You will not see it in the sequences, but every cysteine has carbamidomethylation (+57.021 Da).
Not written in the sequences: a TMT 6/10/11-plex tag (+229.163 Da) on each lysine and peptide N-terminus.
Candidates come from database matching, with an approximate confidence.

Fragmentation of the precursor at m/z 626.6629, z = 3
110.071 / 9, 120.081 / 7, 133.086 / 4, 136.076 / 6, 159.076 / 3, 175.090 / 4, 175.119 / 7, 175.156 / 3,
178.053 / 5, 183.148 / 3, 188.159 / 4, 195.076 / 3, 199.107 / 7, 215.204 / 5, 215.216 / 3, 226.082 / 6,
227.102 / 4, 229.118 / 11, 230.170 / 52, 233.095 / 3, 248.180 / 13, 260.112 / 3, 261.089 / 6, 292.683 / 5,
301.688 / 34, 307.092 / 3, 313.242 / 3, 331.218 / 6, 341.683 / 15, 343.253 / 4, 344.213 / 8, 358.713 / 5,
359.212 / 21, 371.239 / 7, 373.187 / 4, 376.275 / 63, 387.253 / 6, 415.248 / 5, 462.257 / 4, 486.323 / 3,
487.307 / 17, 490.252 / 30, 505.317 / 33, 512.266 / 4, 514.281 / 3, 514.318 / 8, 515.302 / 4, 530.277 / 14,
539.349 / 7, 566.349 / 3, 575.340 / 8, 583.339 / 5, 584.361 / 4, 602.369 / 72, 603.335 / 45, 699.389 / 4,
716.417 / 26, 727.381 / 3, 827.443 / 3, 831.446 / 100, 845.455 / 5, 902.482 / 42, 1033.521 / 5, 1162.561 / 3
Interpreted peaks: y1 at 376.275; y2 at 505.317; y3 at 602.369; y3(2+) at 301.688; y4(2+) at 358.713; y5 at 845.455; b1 at 359.212; b2 at 490.252; b3 at 603.335; b4 at 716.417; b5 at 831.446; b6 at 902.482; b7 at 1033.521; b8 at 1162.561; y2-H2O at 487.307; y3-H2O at 584.361; y3-H2O(2+) at 292.683; y4-NH3 at 699.389; y5-H2O at 827.443; a1 at 331.218; a2 at 462.257; a3 at 575.340; internal PE-CO at 199.107; internal PE at 227.102; internal LD at 229.118; internal ME-CO at 233.095; internal ME at 261.089; tag ion at 230.170
Peptide call: EMLLDAMENPEK [almost certain, 99%]
Mods: only the fixed ones
Molecular formula: C75[13C]8H138N16[15N]2O26S2
Theoretical neutral mass: 1876.9680 Da
Intensity explained: 76%
Bonds covered: 11 of 11
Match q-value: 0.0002
Residues the ladder does not order: none

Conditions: The sample was digested using trypsin.